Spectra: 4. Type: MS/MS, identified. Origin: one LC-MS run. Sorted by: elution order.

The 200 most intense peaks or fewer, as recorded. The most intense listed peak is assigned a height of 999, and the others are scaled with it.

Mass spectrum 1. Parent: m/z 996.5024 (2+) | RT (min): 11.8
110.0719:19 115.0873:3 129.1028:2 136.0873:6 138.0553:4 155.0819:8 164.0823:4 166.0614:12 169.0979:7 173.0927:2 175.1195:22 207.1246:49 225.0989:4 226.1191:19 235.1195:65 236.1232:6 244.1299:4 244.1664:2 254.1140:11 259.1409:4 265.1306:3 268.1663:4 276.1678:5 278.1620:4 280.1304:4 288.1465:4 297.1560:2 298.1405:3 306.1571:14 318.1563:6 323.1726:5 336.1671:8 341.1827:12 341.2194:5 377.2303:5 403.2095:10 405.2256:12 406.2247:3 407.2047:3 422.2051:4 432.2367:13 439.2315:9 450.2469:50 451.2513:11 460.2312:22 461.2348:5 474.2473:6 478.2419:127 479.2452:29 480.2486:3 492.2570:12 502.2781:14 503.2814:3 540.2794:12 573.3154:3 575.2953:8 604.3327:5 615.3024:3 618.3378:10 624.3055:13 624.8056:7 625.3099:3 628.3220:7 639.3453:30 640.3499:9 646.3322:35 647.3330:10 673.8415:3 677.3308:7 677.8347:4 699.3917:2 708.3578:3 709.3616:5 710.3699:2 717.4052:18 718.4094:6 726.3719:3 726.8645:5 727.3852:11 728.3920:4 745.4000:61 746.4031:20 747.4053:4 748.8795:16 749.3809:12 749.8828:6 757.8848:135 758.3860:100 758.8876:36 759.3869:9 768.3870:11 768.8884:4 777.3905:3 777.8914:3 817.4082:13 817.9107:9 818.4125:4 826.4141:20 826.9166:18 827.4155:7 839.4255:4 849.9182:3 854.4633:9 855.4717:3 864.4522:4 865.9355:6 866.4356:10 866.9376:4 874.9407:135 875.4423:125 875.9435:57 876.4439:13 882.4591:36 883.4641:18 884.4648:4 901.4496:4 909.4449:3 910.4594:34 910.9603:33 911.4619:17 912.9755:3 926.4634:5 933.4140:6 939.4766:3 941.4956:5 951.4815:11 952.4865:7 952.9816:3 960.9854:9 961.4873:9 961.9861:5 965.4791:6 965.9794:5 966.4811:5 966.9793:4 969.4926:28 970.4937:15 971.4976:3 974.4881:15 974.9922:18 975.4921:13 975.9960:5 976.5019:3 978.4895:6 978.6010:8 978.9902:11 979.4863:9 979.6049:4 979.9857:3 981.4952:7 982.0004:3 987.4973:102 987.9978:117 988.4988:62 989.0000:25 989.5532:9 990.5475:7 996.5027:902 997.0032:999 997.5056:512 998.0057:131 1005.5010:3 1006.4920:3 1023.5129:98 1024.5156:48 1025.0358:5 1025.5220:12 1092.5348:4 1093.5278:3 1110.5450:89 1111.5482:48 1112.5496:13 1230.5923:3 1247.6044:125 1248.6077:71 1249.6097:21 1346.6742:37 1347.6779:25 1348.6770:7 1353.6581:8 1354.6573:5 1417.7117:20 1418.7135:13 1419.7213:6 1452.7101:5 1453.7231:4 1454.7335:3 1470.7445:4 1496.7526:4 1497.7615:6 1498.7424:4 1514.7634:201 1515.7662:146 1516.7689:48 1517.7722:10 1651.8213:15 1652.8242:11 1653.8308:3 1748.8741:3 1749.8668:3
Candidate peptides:
#1 ATAPHPAVHSPSAEVTYTR [firm]
Molecular formula: C87H134N26O28; Calculated monoisotopic mass: 1990.9861 Da; Intensity explained: 95%; Bonds covered: 18 of 18; Precursor neutral mass: 1990.990 Da
Peak identities:
y1 175.1195
y2 276.1678
y3 439.2315
y4 540.2794
y5 639.3453
y6 768.3870
y7 839.4255
y8 926.4634
y9 1023.5129
y10 1110.5450
y11 1247.6044
y11^2+ 624.3055
y12 1346.6742
y12^2+ 673.8415
y13 1417.7117
y13^2+ 709.3616
y14 1514.7634
y14^2+ 757.8848
y15 1651.8213
y15^2+ 826.4141
y16 1748.8741
y16^2+ 874.9407
y17^2+ 910.4594
y18^2+ 960.9854
b2 173.0927
b3 244.1299
b4 341.1827
b5 478.2419
b6 575.2953
b7 646.3322
b8 745.4000
b9 882.4591
b10 969.4926
b14 1353.6581
b14^2+ 677.3308
b15^2+ 726.8645
b16^2+ 777.3905
b18^2+ 909.4449
y2-NH3 259.1409
y3-NH3 422.2051
y9-H2O 1005.5010
y9-NH3 1006.4920
y10-H2O 1092.5348
y11-H2O^2+ 615.3024
y14-H2O 1496.7526
y14-H2O^2+ 748.8795
y15-H2O^2+ 817.4082
y16-H2O^2+ 865.9355
y16-NH3^2+ 866.4356
y17-H2O^2+ 901.4496
b2-H2O 155.0819
b3-H2O 226.1191
b4-H2O 323.1726
b5-H2O 460.2312
b7-H2O 628.3220
b8-H2O 727.3852
b9-H2O 864.4522
b10-H2O 951.4815
b17-H2O^2+ 849.9182
a5 450.2469
a7 618.3378
a8 717.4052
a9 854.4633
a10 941.4956
precursor-H2O^2+ 987.4973
precursor^2+ 996.5027
int. AP 169.0979
int. PH-CO 207.1246
int. HS 225.0989
int. PH 235.1195
int. PAV 268.1663
int. APH 306.1571
int. APHP 403.2095
int. HPAV 405.2256
int. TAPH 407.2047
int. PAVHS 492.2570
int. PHPAV 502.2781
immonium H 110.0719
int. PH isotope 236.1232
int. HPAV isotope 406.2247
a5 isotope 451.2513
b5-H2O isotope 461.2348
b5 isotope 479.2452
b5 2nd isotope 480.2486
int. PHPAV isotope 503.2814
y11^2+ isotope 624.8056
y11^2+ 2nd isotope 625.3099
y5 isotope 640.3499
b7 isotope 647.3330
b14^2+ isotope 677.8347
a8 isotope 718.4094
b8-H2O isotope 728.3920
b8 isotope 746.4031
b8 2nd isotope 747.4053
y14-H2O^2+ isotope 749.3809
y14-H2O^2+ 2nd isotope 749.8828
y14^2+ isotope 758.3860
y14^2+ 2nd isotope 758.8876
y14^2+ 3rd isotope 759.3869
b16^2+ isotope 777.8914
y15-H2O^2+ isotope 817.9107
y15-H2O^2+ 2nd isotope 818.4125
y15^2+ isotope 826.9166
y15^2+ 2nd isotope 827.4155
a9 isotope 855.4717
y16-NH3^2+ isotope 866.9376
y16^2+ isotope 875.4423
y16^2+ 2nd isotope 875.9435
y16^2+ 3rd isotope 876.4439
b9 isotope 883.4641
b9 2nd isotope 884.4648
y17^2+ isotope 910.9603
y17^2+ 2nd isotope 911.4619
b10-H2O isotope 952.4865
y18^2+ isotope 961.4873
y18^2+ 2nd isotope 961.9861
b10 isotope 970.4937
b10 2nd isotope 971.4976
precursor-H2O^2+ isotope 987.9978
precursor-H2O^2+ 2nd isotope 988.4988
precursor-H2O^2+ 3rd isotope 989.0000
precursor^2+ isotope 997.0032
precursor^2+ 2nd isotope 997.5056
precursor^2+ 3rd isotope 998.0057
y9 isotope 1024.5156
y9 2nd isotope 1025.5220
y10 isotope 1111.5482
y10 2nd isotope 1112.5496
y11 isotope 1248.6077
y11 2nd isotope 1249.6097
y12 isotope 1347.6779
y12 2nd isotope 1348.6770
b14 isotope 1354.6573
y13 isotope 1418.7135
y13 2nd isotope 1419.7213
y14-H2O isotope 1497.7615
y14 isotope 1515.7662
y14 2nd isotope 1516.7689
y14 3rd isotope 1517.7722
y15 isotope 1652.8242
y15 2nd isotope 1653.8308
y16 isotope 1749.8668

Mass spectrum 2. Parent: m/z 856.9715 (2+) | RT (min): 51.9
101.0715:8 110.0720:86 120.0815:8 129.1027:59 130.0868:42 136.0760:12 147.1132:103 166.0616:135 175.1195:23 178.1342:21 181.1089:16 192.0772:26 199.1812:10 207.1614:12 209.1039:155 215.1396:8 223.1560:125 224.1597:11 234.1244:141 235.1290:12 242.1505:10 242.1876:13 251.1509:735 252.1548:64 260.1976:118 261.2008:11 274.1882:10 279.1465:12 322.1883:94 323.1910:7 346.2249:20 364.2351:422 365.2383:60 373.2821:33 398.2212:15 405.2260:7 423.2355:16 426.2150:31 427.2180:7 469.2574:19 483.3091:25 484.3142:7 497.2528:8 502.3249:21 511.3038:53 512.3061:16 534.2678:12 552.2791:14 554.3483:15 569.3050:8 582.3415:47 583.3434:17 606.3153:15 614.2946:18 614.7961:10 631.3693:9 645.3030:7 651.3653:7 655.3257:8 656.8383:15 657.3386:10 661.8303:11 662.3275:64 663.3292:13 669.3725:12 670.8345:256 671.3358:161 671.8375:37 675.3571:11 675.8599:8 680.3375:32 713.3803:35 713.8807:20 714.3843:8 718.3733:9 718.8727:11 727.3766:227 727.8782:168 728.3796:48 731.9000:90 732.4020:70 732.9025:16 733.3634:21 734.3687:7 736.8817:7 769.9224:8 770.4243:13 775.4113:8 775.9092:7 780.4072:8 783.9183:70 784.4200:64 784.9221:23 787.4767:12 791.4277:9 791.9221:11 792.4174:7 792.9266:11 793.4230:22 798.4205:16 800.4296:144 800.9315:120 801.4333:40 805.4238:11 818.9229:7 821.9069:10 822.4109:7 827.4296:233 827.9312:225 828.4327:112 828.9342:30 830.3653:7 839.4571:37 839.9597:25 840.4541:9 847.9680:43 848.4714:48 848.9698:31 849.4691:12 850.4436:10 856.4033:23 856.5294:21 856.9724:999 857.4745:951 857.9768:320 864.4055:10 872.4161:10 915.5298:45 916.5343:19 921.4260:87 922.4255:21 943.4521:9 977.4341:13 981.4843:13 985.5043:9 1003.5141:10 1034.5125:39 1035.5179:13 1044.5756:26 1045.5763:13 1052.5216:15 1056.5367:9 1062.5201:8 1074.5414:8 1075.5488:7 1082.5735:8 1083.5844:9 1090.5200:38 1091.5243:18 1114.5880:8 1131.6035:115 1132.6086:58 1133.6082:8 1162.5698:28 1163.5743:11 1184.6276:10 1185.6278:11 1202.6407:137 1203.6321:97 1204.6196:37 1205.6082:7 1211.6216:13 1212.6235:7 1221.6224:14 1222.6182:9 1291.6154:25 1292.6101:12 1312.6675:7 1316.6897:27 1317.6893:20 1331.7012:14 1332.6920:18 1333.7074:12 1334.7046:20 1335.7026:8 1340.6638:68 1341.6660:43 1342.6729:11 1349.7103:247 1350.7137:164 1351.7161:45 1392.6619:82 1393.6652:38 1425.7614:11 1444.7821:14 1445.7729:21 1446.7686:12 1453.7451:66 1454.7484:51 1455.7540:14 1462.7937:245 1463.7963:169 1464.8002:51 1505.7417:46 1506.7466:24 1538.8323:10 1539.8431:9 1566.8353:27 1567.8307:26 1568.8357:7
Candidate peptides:
#1 LHLFASEQREEIIK [firm]
Molecular formula: C77H125N21O23; Calculated monoisotopic mass: 1711.9257 Da; Intensity explained: 75%; Bonds covered: 13 of 13; Precursor neutral mass: 1711.928 Da
Peak identities:
y1 147.1132
y2 260.1976
y3 373.2821
y4 502.3249
y5 631.3693
y6 787.4767
y7 915.5298
y8 1044.5756
y9 1131.6035
y10 1202.6407
y11 1349.7103
y11^2+ 675.3571
y12 1462.7937
y12^2+ 731.9000
y13^2+ 800.4296
b2 251.1509
b3 364.2351
b4 511.3038
b5 582.3415
b6 669.3725
b7 798.4205
b9 1082.5735
b10 1211.6216
b10^2+ 606.3153
b11 1340.6638
b11^2+ 670.8345
b12 1453.7451
b12^2+ 727.3766
b13 1566.8353
b13^2+ 783.9183
y1-H2O 129.1027
y1-NH3 130.0868
y2-H2O 242.1876
y4-H2O 484.3142
y10-H2O 1184.6276
y11-H2O 1331.7012
y11-NH3 1332.6920
y12-H2O 1444.7821
y12-NH3 1445.7729
y13-H2O^2+ 791.4277
y13-NH3^2+ 791.9221
b3-H2O 346.2249
b6-H2O 651.3653
b7-H2O 780.4072
b11-H2O^2+ 661.8303
b11-NH3^2+ 662.3275
b12-H2O^2+ 718.3733
b13-NH3^2+ 775.4113
a2 223.1560
a4 483.3091
a5 554.3483
a7 770.4243
a11 1312.6675
a12 1425.7614
a13 1538.8323
precursor-H2O^2+ 847.9680
precursor^2+ 856.9724
int. HLF 398.2212
int. HLFA 469.2574
immonium Q 101.0715
immonium H 110.0720
immonium F 120.0815
a2 isotope 224.1597
b2 isotope 252.1548
y2 isotope 261.2008
b3 isotope 365.2383
b4 isotope 512.3061
b5 isotope 583.3434
b11^2+ isotope 671.3358
b11^2+ 2nd isotope 671.8375
y11^2+ isotope 675.8599
b12-H2O^2+ isotope 718.8727
b12^2+ isotope 727.8782
b12^2+ 2nd isotope 728.3796
y12^2+ isotope 732.4020
y12^2+ 2nd isotope 732.9025
b13-NH3^2+ isotope 775.9092
b13^2+ isotope 784.4200
b13^2+ 2nd isotope 784.9221
y13-NH3^2+ isotope 792.4174
y13^2+ isotope 800.9315
y13^2+ 2nd isotope 801.4333
precursor-H2O^2+ isotope 848.4714
precursor-H2O^2+ 2nd isotope 848.9698
precursor-H2O^2+ 3rd isotope 849.4691
precursor^2+ isotope 857.4745
precursor^2+ 2nd isotope 857.9768
y7 isotope 916.5343
y8 isotope 1045.5763
b9 isotope 1083.5844
y9 isotope 1132.6086
y9 2nd isotope 1133.6082
y10-H2O isotope 1185.6278
b10 isotope 1212.6235
b11 isotope 1341.6660
b11 2nd isotope 1342.6729
y11 isotope 1350.7137
y11 2nd isotope 1351.7161
y12-NH3 isotope 1446.7686
b12 isotope 1454.7484
b12 2nd isotope 1455.7540
y12 isotope 1463.7963
y12 2nd isotope 1464.8002
a13 isotope 1539.8431
b13 isotope 1567.8307
b13 2nd isotope 1568.8357

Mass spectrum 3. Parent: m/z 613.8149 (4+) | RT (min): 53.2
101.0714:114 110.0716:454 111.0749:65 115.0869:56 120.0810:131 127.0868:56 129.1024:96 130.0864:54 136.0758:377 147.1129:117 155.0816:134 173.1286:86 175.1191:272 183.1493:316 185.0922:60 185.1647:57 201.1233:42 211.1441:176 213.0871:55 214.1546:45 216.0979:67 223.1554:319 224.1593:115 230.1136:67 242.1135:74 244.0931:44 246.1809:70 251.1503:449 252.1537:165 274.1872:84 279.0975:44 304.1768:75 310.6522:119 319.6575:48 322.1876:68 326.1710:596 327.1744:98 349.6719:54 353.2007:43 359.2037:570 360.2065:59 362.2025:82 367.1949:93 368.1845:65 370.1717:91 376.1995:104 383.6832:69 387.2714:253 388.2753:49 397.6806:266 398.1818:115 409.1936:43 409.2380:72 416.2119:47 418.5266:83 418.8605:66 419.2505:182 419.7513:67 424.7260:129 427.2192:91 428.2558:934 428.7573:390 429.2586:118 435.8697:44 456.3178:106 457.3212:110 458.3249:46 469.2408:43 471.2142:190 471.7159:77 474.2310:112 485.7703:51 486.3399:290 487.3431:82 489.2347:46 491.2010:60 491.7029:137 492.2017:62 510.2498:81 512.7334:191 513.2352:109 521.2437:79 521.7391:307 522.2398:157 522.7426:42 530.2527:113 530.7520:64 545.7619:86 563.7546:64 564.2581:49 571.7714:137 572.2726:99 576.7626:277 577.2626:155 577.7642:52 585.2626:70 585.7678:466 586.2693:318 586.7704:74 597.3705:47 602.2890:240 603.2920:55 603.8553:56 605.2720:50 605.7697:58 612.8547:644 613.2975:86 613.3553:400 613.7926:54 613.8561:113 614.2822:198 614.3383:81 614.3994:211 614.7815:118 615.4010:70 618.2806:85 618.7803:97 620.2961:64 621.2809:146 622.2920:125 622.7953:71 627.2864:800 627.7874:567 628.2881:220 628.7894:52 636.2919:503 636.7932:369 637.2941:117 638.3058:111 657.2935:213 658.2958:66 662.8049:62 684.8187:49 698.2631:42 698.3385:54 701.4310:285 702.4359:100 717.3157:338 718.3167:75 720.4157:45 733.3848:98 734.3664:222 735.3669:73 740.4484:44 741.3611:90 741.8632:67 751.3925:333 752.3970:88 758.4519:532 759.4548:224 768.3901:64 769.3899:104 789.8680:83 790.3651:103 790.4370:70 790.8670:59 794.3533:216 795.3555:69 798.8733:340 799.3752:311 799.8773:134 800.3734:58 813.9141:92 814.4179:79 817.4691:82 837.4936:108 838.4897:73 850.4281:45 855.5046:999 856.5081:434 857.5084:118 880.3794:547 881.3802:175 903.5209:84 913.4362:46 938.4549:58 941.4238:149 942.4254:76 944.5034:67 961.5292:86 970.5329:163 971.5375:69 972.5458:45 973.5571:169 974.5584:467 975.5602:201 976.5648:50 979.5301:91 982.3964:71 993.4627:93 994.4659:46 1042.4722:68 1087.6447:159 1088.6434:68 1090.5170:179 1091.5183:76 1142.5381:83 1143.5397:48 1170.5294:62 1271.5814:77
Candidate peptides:
#1 RGEQADHFTQTPLDPGSQVLVR selected as M+1 [good]
Molecular formula: C105H167N33O35; Calculated monoisotopic mass: 2450.2302 Da; Intensity explained: 55%; Bonds covered: 15 of 21; Precursor neutral mass: 2451.230 Da (M+1 peak)
Peak identities:
y1 175.1191
y2 274.1872
y3 387.2714
y4 486.3399
y6 701.4310
y7 758.4519
y8 855.5046
y8^2+ 428.2558
y9 970.5329
y9^2+ 485.7703
b6 657.2935
b7 794.3533
b7^2+ 397.6806
b8 941.4238
b8^2+ 471.2142
b9 1042.4722
b9^2+ 521.7391
b10 1170.5294
b10^2+ 585.7678
b11 1271.5814
b11^2+ 636.2919
b12^2+ 684.8187
b13^2+ 741.3611
b14^2+ 798.8733
y5-NH3 597.3705
y7-H2O 740.4484
y8-H2O 837.4936
y8-H2O^2+ 419.2505
b9-H2O^2+ 512.7334
b10-H2O^2+ 576.7626
b11-H2O^2+ 627.2864
b14-H2O^2+ 789.8680
b14-NH3^2+ 790.3651
a10 1142.5381
int. PG-CO 127.0868
int. PG 155.0816
int. PL-CO 183.1493
int. DP-CO 185.0922
int. PL 211.1441
int. DP 213.0871
int. SQ 216.0979
int. TQ 230.1136
int. PGS 242.1135
int. PLD 326.1710
int. PGSQ 370.1717
int. TPLD 427.2192
int. PGSQV 469.2408
immonium Q 101.0714
immonium H 110.0716
immonium F 120.0810
immonium H isotope 111.0749
int. PLD isotope 327.1744
y3 isotope 388.2753
b7^2+ isotope 398.1818
y8-H2O^2+ isotope 419.7513
y8^2+ isotope 428.7573
y8^2+ 2nd isotope 429.2586
b8^2+ isotope 471.7159
y4 isotope 487.3431
b9-H2O^2+ isotope 513.2352
b9^2+ isotope 522.2398
b9^2+ 2nd isotope 522.7426
b10-H2O^2+ isotope 577.2626
b10-H2O^2+ 2nd isotope 577.7642
b10^2+ isotope 586.2693
b10^2+ 2nd isotope 586.7704
b11-H2O^2+ isotope 627.7874
b11-H2O^2+ 2nd isotope 628.2881
b11-H2O^2+ 3rd isotope 628.7894
b11^2+ isotope 636.7932
b11^2+ 2nd isotope 637.2941
b6 isotope 658.2958
y6 isotope 702.4359
b13^2+ isotope 741.8632
y7 isotope 759.4548
b14-NH3^2+ isotope 790.8670
b7 isotope 795.3555
b14^2+ isotope 799.3752
b14^2+ 2nd isotope 799.8773
b14^2+ 3rd isotope 800.3734
y8-H2O isotope 838.4897
y8 isotope 856.5081
y8 2nd isotope 857.5084
b8 isotope 942.4254
y9 isotope 971.5375
y9 2nd isotope 972.5458
a10 isotope 1143.5397

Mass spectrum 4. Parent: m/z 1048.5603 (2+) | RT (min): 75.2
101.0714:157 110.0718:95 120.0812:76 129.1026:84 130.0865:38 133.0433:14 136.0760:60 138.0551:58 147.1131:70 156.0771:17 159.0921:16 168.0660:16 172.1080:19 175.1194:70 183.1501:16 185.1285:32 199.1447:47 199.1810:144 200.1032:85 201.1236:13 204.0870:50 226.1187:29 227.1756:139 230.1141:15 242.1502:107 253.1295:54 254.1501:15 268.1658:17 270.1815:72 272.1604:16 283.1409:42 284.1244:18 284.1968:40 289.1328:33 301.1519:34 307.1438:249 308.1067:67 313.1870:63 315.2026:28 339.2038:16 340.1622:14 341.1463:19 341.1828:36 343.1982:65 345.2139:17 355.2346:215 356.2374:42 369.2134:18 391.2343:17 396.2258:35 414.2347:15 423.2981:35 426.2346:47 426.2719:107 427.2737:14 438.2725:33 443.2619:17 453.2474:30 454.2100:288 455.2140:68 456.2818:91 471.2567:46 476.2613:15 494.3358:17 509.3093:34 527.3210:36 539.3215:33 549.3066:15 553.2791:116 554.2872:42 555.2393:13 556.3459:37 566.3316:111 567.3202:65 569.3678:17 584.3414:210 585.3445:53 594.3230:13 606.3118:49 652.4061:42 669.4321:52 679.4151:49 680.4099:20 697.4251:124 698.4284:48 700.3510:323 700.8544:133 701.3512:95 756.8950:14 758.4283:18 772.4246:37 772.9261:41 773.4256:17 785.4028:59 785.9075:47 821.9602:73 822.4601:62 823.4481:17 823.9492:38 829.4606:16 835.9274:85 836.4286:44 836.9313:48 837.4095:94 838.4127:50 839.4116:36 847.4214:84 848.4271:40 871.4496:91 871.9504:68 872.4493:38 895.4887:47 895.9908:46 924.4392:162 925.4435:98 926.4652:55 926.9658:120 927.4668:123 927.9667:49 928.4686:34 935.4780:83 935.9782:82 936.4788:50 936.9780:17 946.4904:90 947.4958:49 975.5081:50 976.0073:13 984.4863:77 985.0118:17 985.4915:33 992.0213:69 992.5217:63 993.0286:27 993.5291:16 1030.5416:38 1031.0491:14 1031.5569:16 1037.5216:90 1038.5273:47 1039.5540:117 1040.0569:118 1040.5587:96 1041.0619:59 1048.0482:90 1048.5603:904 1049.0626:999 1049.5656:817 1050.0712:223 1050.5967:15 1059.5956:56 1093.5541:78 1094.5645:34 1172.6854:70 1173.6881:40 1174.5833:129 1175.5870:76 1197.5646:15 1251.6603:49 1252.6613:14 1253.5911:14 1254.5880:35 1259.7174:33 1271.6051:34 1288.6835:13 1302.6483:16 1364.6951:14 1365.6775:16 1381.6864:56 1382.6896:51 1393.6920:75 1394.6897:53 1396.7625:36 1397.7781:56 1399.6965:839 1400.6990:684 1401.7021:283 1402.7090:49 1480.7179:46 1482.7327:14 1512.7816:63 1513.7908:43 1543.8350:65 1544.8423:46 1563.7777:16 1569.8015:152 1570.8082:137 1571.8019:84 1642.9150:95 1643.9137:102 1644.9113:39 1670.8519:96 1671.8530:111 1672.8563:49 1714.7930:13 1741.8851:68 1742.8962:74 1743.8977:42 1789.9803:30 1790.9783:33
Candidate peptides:
#1 ILQATGLPQHLSHFVFC[Carbamidomethyl]K [firm]
Molecular formula: C97H150N26O24S; Calculated monoisotopic mass: 2095.1037 Da; Intensity explained: 84%; Bonds covered: 17 of 17; Precursor neutral mass: 2095.106 Da
Peak identities:
y1 147.1131
y2 307.1438
y3 454.2100
y4 553.2791
y5 700.3510
y6 837.4095
y7 924.4392
y8 1037.5216
y9 1174.5833
y10 1302.6483
y11 1399.6965
y12 1512.7816
y12^2+ 756.8950
y13 1569.8015
y13^2+ 785.4028
y14 1670.8519
y14^2+ 835.9274
y15 1741.8851
y15^2+ 871.4496
y16^2+ 935.4780
y17^2+ 992.0213
b2 227.1756
b3 355.2346
b4 426.2719
b5 527.3210
b6 584.3414
b7 697.4251
b10 1059.5956
b11 1172.6854
b12 1259.7174
b13 1396.7625
b14 1543.8350
b14^2+ 772.4246
b15 1642.9150
b15^2+ 821.9602
b16 1789.9803
b16^2+ 895.4887
b17^2+ 975.5081
y1-H2O 129.1026
y1-NH3 130.0865
y2-H2O 289.1328
y11-H2O 1381.6864
y16-H2O^2+ 926.4652
y16-NH3^2+ 926.9658
b5-H2O 509.3093
b6-H2O 566.3316
b6-NH3 567.3202
b7-H2O 679.4151
a2 199.1810
a6 556.3459
a7 669.4321
precursor-H2O^2+ 1039.5540
precursor^2+ 1048.5603
int. QA-CO 172.1080
int. QA 200.1032
int. LS 201.1236
int. PQ 226.1187
int. ATG 230.1141
int. LQ 242.1502
int. TGL-H2O 254.1501
int. GLP 268.1658
int. TGL 272.1604
int. QAT-H2O 283.1409
int. QAT 301.1519
int. FC[Carbamidomethyl] 308.1067
int. LQA 313.1870
int. LPQ 339.2038
int. ATGL 343.1982
int. TGLP 369.2134
int. GLPQ 396.2258
int. LQAT 414.2347
int. LPQH 476.2613
immonium Q 101.0714
immonium H 110.0718
immonium F 120.0812
immonium C(cam) 133.0433
b3 isotope 356.2374
b4 isotope 427.2737
y3 isotope 455.2140
y4 isotope 554.2872
b6 isotope 585.3445
b7 isotope 698.4284
y5 isotope 701.3512
b14^2+ isotope 772.9261
b14^2+ 2nd isotope 773.4256
y13^2+ isotope 785.9075
b15^2+ isotope 822.4601
y14^2+ isotope 836.4286
y14^2+ 2nd isotope 836.9313
y6 isotope 838.4127
y6 2nd isotope 839.4116
y15^2+ isotope 871.9504
y15^2+ 2nd isotope 872.4493
b16^2+ isotope 895.9908
y7 isotope 925.4435
y16-NH3^2+ isotope 927.4668
y16-NH3^2+ 2nd isotope 927.9667
y16-NH3^2+ 3rd isotope 928.4686
y16^2+ isotope 935.9782
y16^2+ 2nd isotope 936.4788
y16^2+ 3rd isotope 936.9780
b17^2+ isotope 976.0073
y17^2+ isotope 992.5217
y17^2+ 2nd isotope 993.0286
y17^2+ 3rd isotope 993.5291
y8 isotope 1038.5273
precursor-H2O^2+ isotope 1040.0569
precursor-H2O^2+ 2nd isotope 1040.5587
precursor-H2O^2+ 3rd isotope 1041.0619
precursor^2+ isotope 1049.0626
precursor^2+ 2nd isotope 1049.5656
precursor^2+ 3rd isotope 1050.0712
b11 isotope 1173.6881
y9 isotope 1175.5870
y11-H2O isotope 1382.6896
y11 isotope 1400.6990
y11 2nd isotope 1401.7021
y11 3rd isotope 1402.7090
y12 isotope 1513.7908
b14 isotope 1544.8423
y13 isotope 1570.8082
y13 2nd isotope 1571.8019
b15 isotope 1643.9137
b15 2nd isotope 1644.9113
y14 isotope 1671.8530
y14 2nd isotope 1672.8563
y15 isotope 1742.8962
y15 2nd isotope 1743.8977
b16 isotope 1790.9783

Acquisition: Species sampled: Homo sapiens. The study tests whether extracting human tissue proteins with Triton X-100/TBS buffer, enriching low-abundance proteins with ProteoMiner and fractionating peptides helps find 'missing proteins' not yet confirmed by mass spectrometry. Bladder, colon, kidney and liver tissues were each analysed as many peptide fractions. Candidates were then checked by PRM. Recorded for this sample: material: bladder tissue; method: LC-MS/MS, Q Exactive HF. Protein digestion was performed with trypsin. Ion dissociation was performed by HCD.